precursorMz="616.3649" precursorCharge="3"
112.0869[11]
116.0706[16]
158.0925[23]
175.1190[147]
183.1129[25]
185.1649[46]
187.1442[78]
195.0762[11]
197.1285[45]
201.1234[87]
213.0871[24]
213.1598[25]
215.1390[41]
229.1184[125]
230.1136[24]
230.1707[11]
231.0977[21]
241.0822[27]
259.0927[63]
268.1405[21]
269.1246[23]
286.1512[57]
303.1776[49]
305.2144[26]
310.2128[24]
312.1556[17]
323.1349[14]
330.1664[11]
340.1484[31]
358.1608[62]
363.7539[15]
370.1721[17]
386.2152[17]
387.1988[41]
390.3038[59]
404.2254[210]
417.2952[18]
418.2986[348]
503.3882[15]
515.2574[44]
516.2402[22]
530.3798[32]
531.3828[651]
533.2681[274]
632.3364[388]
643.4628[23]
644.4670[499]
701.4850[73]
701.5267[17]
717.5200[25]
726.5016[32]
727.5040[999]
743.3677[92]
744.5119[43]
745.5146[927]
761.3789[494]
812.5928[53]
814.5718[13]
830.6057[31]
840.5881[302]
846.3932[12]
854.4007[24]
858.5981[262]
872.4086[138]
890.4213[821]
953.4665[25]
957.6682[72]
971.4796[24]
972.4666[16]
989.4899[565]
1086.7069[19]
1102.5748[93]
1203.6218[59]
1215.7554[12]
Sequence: [+304.2071]-ILITIVEEVETQR
Estimated confidence: 99%
Could also be: none
Mods: a TMTpro tag on the N-terminus
Precursor mass error: -0.4 ppm
Matched intensity: 94%
Bonds covered: 12 of 12
Order taken from the database: none
Interpreted peaks:
b4-H2O+	727.5040
b4+	745.5146
y7+	890.4213
b2+	531.3828
y8+	989.4899
b3+	644.4670
y6+	761.3789
y5+	632.3364
b1+	418.2986
b5-H2O+	840.5881
y4+	533.2681
b5+	858.5981
y3+	404.2254
y1+	175.1190
y7-H2O+	872.4086
int VE	229.1184
y9+	1102.5748
y6-H2O+	743.3677
int VE-CO	201.1234
int IT-CO	187.1442
b6+	957.6682
int EE	259.0927
int VEE	358.1608
a1+	390.3038
y10+	1203.6218
y2-NH3+	286.1512
y2+	303.1776
int IV-CO	185.1649
int IT-H2O	197.1285
y4-H2O+	515.2574
int IT	215.1390
y3-NH3+	387.1988
int VEE-H2O	340.1484
a5+	830.6057
int EE-H2O	241.0822
tag ion	305.2144
a4+	717.5200
int IV	213.1598
int ET-H2O	213.0871
int TQ	230.1136
y8-H2O+	971.4796
y1-NH3+	158.0925
y4-NH3+	516.2402
int ET	231.0977
b7+	1086.7069
y3-H2O+	386.2152
int VET-H2O	312.1556
y8-NH3+	972.4666
a2+	503.3882
b8+	1215.7554
imm R-NH3	112.0869
int VET	330.1664

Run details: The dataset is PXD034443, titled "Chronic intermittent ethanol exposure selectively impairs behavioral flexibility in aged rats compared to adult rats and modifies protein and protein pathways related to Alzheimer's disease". organism=Rattus norvegicus. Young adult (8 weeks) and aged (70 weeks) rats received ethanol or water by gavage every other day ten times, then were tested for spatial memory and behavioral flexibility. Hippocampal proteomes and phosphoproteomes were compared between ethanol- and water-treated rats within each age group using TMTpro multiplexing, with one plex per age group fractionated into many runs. Experimental condition: material: hippocampus; time: aged (70 weeks old at start); tmt mix: ethanol gavage and water gavage rats; fraction: 7. The enzyme used for digestion was trypsin. Instrument used: Q Exactive HF.